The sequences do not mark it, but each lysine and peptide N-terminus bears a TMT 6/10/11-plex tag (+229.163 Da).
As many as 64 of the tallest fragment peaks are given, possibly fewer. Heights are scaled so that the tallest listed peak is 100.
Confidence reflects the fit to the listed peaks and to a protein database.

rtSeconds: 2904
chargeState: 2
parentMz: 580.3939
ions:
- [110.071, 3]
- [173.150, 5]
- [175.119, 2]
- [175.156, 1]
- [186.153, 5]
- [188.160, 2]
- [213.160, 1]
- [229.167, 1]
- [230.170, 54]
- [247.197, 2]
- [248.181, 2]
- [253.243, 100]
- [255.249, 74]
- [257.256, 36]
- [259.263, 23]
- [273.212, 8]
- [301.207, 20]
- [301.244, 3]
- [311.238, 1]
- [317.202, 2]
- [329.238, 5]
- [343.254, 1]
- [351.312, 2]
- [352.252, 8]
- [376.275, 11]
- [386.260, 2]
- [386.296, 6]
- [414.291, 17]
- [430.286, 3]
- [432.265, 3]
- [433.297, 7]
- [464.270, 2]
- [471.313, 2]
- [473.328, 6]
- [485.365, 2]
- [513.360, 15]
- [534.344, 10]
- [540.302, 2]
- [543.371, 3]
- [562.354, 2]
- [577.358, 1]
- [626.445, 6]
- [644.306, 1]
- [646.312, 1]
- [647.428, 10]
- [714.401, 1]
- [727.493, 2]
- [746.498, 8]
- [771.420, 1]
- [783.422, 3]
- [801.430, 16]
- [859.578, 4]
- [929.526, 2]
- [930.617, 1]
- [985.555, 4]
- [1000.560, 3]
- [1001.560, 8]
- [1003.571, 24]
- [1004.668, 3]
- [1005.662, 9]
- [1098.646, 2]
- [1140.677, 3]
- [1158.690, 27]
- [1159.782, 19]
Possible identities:
  AIVLTGK (confidence 99%)
Chemical formula: C48[13C]8H100N10[15N]2O13; Matched intensity: 32%; Cleavages seen: 6 of 6; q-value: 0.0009; Source protein: Altered inheritance of mitochondria protein 1 (KIW84_011109, A0A9D5BC66); Neutral mass: 1158.773 Da
Peak labels:
* 376.275 = y1
* 433.297 = y2
* 534.344 = y3
* 647.428 = y4
* 746.498 = y5
* 859.578 = y6
* 301.207 = b1
* 414.291 = b2
* 513.360 = b3
* 626.445 = b4
* 727.493 = b5
* 273.212 = a1
* 386.296 = a2
* 485.365 = a3
* 1159.782 = parent
* 230.170 = tag ion

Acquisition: Taxonomy: Lathyrus oleraceus subsp. oleraceus. Conditions of this sample: material: seed protein isolate. Digestion: trypsin. Spectrometer: Q Exactive.